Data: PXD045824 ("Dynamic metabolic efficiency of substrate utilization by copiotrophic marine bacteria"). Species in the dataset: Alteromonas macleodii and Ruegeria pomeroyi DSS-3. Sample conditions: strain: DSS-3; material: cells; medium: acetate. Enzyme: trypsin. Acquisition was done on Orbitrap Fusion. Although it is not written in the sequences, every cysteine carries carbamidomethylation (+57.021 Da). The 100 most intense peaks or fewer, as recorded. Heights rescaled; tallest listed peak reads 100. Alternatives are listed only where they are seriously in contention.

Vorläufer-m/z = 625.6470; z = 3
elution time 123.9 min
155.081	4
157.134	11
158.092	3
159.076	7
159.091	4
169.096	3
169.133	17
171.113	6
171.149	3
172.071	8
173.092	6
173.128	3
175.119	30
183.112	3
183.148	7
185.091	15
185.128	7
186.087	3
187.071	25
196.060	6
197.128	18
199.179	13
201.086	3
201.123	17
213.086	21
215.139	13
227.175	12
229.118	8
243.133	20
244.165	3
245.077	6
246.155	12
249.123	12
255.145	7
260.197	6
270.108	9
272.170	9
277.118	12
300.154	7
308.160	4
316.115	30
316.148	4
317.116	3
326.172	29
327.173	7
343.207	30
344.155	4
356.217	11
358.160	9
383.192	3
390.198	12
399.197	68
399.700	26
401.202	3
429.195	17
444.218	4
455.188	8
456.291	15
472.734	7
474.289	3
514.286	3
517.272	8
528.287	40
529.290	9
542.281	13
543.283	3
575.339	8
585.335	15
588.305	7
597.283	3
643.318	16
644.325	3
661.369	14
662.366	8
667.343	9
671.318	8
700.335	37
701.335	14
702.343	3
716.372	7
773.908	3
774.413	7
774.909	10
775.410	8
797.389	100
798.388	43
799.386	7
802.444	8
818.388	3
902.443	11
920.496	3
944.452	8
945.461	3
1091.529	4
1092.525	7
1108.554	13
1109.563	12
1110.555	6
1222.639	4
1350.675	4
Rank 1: ADEILIEFFPGDGQPAR (99%)
PTMs: none
Share of listed intensity explained: 63%
Backbone bonds with an ion: 14 of 16
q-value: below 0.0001
Species: Ruegeria pomeroyi
Measured neutral mass: 1873.919 Da
Stretches of unproven order: I6-E7, G13-Q14
Annotated peaks:
m/z 155.081: internal-PG
m/z 158.092: y1-NH3
m/z 159.076: a2
m/z 169.096: internal-PA
m/z 175.119: y1
m/z 186.087: internal-GQ
m/z 187.071: b2
m/z 199.179: internal-IL-CO
m/z 215.139: internal-EI-CO
m/z 227.175: internal-IL
m/z 243.133: internal-EI
m/z 245.077: internal-DE
m/z 246.155: y2
m/z 249.123: internal-EF-CO
m/z 270.108: internal-PGD
m/z 277.118: internal-EF
m/z 316.115: b3
m/z 317.116: b3 M+1
m/z 343.207: y3
m/z 356.217: internal-EIL
m/z 358.160: internal-DEI
m/z 390.198: y8-H2O²⁺
m/z 399.197: y8²⁺
m/z 399.700: y8²⁺ M+1
m/z 401.202: a4
m/z 429.195: b4
m/z 455.188: internal-PGDGQ
m/z 472.734: y9²⁺
m/z 514.286: a5
m/z 528.287: y5
m/z 529.290: y5 M+1
m/z 542.281: b5
m/z 543.283: b5 M+1
m/z 643.318: y6
m/z 644.325: y6 M+1
m/z 667.343: y12²⁺
m/z 700.335: y7
m/z 701.335: y7 M+1
m/z 702.343: y7 M+2
m/z 797.389: y8
m/z 798.388: y8 M+1
m/z 799.386: y8 M+2
m/z 902.443: y16²⁺
m/z 944.452: y9
m/z 945.461: y9 M+1
m/z 1091.529: y10